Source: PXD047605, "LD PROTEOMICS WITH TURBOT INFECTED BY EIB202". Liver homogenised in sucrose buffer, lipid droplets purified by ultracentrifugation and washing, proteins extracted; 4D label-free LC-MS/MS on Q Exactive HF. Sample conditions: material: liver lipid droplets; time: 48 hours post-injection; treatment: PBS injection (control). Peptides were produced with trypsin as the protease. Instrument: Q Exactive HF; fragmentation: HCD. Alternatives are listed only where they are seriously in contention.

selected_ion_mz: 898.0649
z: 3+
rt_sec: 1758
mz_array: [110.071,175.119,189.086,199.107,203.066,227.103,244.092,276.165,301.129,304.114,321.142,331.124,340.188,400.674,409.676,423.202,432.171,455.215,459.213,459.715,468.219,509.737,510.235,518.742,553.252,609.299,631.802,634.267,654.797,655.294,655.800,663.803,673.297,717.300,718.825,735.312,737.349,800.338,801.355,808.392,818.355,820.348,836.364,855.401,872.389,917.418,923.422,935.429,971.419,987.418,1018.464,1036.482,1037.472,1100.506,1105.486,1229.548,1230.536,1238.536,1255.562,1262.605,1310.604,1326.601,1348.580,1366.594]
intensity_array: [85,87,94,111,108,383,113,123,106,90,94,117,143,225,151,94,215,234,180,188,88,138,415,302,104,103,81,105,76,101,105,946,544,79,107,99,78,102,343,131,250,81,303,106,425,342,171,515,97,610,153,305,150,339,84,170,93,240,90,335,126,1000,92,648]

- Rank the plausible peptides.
  HYTMTTTVTSDQPELDAQYSM[+15.9949]TR (99%)

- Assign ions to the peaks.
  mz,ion
1326.601,y11
663.803,y11^2+
1366.594,b12
987.418,y8
673.297,y5
935.429,b8
872.389,y7
510.235,y4
227.103,internal PE
801.355,y6
917.418,b8-18
1100.506,y9
1262.605,y11-64
1036.482,b9
836.364,b7
518.742,b9^2+
818.355,b7-18
1238.536,b11
455.215,internal PELD
432.171,internal TSDQ
459.715,b8-18^2+ 13C
459.213,b8-18^2+
923.422,y8-64
1229.548,y10
1018.464,b9-18
409.676,b7-18^2+
340.188,internal PEL
509.737,b9-18^2+
808.392,y7-64
276.165,y2
331.124,internal SDQ
244.092,internal DQ
199.107,internal PE-28
203.066,internal SD
718.825,y12-18^2+
301.129,b2
634.267,b5
553.252,b10-18^2+
609.299,y5-64
655.294,y5-18
735.312,b6
189.086,internal TS
423.202,y3
1348.580,b12-18
304.114,internal TSD
468.219,b8^2+
175.119,y1
110.071,imm. H
1105.486,b10-18
631.802,y11-64^2+
820.348,y14-17^2+
717.300,b6-18
654.797,y11-18^2+

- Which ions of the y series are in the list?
  y1, y2, y3, y4, y5, y6, y7, y8, y9, y10 and y11.